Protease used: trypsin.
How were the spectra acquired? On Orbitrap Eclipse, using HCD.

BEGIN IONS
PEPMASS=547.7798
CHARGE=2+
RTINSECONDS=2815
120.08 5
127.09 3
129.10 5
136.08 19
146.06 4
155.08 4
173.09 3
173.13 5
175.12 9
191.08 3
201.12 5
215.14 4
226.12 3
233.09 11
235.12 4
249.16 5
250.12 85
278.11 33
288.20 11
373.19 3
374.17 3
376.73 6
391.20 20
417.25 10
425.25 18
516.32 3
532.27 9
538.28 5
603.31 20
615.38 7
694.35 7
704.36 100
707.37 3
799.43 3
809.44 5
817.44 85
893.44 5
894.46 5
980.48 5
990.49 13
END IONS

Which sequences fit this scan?
  NYITADELR | almost certain, 99%

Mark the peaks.
136.08  imm(Y)
155.08  int TA-H2O
173.09  int TA
175.12  y1
215.14  int IT
250.12  a2
278.11  b2
288.20  y2
373.19  b3-H2O
374.17  b3-NH3
391.20  b3
417.25  y3
532.27  y4
603.31  y5
704.36  y6
799.43  y7-H2O
817.44  y7

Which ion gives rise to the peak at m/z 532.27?
At m/z 532.27: y4, corresponding to the last 4 residues (DELR), charge 1+.